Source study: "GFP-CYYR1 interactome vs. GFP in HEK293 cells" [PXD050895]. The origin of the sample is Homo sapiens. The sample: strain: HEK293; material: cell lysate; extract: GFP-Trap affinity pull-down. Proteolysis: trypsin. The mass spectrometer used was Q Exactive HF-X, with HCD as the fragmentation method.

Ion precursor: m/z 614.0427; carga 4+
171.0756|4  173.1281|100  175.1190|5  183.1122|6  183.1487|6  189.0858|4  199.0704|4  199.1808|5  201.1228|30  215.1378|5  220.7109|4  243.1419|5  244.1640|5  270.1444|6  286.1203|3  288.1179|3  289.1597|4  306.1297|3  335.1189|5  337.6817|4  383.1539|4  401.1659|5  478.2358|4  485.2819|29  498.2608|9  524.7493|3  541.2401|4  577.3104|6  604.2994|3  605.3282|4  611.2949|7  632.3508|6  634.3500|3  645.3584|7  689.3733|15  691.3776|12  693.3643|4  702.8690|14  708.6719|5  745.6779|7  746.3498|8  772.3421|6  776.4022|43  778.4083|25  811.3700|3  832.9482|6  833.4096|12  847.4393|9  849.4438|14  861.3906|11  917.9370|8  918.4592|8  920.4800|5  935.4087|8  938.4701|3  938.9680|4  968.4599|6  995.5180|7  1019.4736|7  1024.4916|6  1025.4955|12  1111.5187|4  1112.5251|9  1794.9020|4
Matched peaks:
* 541.2401 = y_5
* 772.3421 = y_7
* 935.4087 = y_8
* 524.7493 = y_9^2
* 746.3498 = y_13^2
* 861.3906 = y_15^2
* 917.9370 = y_16^2
* 968.4599 = y_17^2
* 708.6719 = y_19^3
* 201.1228 = b_2
* 183.1122 = b_2-18
* 173.1281 = a_2
Proposed peptides:
* SLESTTLTEKEGEIYCKGCYAK	0.99
Precursor mass error: -3.5 ppm | Protein match: Cysteine and glycine-rich protein 2 (CSRP2, Q16527) | Residues: 152-173 | Protein's organism: Homo sapiens | Measured neutral mass: 2452.142 Da | Order taken from the database: S1-L2, S4-T5, T8-E9, K10-E13, C16-K17, G18-K22